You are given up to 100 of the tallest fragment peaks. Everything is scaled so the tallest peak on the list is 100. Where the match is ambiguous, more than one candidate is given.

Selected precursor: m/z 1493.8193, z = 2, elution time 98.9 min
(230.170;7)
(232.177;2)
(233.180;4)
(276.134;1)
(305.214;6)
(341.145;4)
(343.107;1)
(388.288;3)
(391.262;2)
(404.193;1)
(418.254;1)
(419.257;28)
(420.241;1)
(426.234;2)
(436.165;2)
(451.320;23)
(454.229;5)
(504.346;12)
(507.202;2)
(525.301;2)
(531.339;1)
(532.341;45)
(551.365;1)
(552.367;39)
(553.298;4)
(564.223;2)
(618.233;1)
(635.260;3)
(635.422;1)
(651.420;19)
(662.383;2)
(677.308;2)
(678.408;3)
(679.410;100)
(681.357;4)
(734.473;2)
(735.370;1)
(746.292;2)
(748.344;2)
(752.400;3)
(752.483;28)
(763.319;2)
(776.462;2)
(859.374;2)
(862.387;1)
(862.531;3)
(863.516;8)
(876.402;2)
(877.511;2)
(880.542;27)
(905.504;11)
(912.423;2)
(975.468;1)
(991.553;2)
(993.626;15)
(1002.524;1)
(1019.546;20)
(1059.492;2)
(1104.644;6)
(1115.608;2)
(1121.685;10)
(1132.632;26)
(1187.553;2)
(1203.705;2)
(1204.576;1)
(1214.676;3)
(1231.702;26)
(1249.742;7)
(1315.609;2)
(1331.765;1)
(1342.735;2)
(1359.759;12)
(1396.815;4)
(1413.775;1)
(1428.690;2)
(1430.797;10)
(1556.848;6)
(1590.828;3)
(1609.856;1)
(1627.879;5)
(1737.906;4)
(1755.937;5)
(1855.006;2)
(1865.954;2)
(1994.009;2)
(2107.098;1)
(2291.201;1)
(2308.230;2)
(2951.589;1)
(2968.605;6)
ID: [+304.2071]-NLFPENLVQAC[+57.0215]FQQIQTVTK[+304.2071]
Chance of being right: 0.99
Mods: a TMTpro tag on the N-terminus, carbamidomethylation on C11 and a TMTpro tag on K20 | Chemical formula: C122[13C]14H218N30[15N]4O38S | Precursor error: -0.1 ppm | Explained intensity: 89% | Cleavages seen: 18 of 19 | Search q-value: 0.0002 | Order not shown by the fragments: T17-V18
Assignments:
276.134,internal FQ
305.214,whole tag
341.145,internal PEN
391.262,a1
404.193,internal FQQ
419.257,b1
436.165,internal C[+57.0215]FQ
451.320,y1
454.229,internal PENL
504.346,a2
507.202,internal QAC[+57.0215]F
532.341,b2
552.367,y2
553.298,internal PENLV
564.223,internal C[+57.0215]FQQ
651.420,a3
662.383,b3-17
679.410,b3
681.357,internal PENLVQ
734.473,y4-18
752.483,y4
776.462,b4
862.531,y5-18
863.516,y5-17
877.511,a5
880.542,y5
905.504,b5
991.553,a6
993.626,y6
1002.524,b6-17
1019.546,b6
1104.644,a7
1115.608,b7-17
1121.685,y7
1132.632,b7
1203.705,a8
1214.676,b8-17
1231.702,b8
1249.742,y8
1331.765,a9
1342.735,b9-17
1359.759,b9
1396.815,y9
1413.775,b10-17
1430.797,b10
1556.848,y10
1590.828,b11
1609.856,y11-18
1627.879,y11
1737.906,b12
1755.937,y12
1855.006,y13
1865.954,b13
1994.009,b14
2107.098,b15
2291.201,y17-17
2308.230,y17

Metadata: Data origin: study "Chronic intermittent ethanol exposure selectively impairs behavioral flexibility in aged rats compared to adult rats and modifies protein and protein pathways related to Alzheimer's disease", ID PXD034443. Sample origin: Rattus norvegicus. Proteins were digested with trypsin. Tandem mass spectra were obtained on Q Exactive HF.